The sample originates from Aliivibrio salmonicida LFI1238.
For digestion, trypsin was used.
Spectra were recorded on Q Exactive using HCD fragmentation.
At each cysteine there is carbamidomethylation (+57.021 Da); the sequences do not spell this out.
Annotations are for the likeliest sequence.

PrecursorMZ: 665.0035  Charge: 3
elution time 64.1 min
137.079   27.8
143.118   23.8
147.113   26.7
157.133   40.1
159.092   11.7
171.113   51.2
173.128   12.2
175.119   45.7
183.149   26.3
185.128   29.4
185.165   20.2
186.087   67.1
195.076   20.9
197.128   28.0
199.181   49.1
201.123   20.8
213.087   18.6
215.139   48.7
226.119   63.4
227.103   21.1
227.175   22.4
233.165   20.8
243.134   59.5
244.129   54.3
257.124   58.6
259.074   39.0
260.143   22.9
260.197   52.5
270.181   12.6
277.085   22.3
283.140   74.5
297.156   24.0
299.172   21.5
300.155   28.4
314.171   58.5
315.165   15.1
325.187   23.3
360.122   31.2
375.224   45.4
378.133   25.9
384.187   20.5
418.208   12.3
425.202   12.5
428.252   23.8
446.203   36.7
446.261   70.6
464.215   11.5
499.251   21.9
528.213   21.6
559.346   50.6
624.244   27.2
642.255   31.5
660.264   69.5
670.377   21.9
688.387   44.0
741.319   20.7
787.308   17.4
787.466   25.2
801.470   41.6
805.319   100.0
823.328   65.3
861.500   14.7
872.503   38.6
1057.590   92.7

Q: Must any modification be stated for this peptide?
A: Reportable modification: yes; oxidation on M2.

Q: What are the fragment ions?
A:
260.197 y2 +KL
375.224 y3 +D
446.261 y4 +A
559.346 y5 +L
688.387 y6 +E
801.470 y7 +I
872.503 y8 +A
1057.590 y10 +GQ
277.085 b2 +EM[Oxidation]
378.133 b3 +T
660.264 b6 +PAN
823.328 b7 +Y
428.252 y4-H2O
670.377 y6-H2O
213.087 b2-CH4SO
259.074 b2-H2O
360.122 b3-H2O
528.213 b5-H2O
642.255 b6-H2O
805.319 b7-H2O
257.124 internal GQA
283.140 internal PAN
299.172 internal IGQ
300.155 internal LAD
314.171 internal AIE
315.165 internal ADK
384.187 internal TPAN
446.203 internal PANY

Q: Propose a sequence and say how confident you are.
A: EM[Oxidation]TPANYIGQAIELADKL
How sure: very strong
Next best: n/a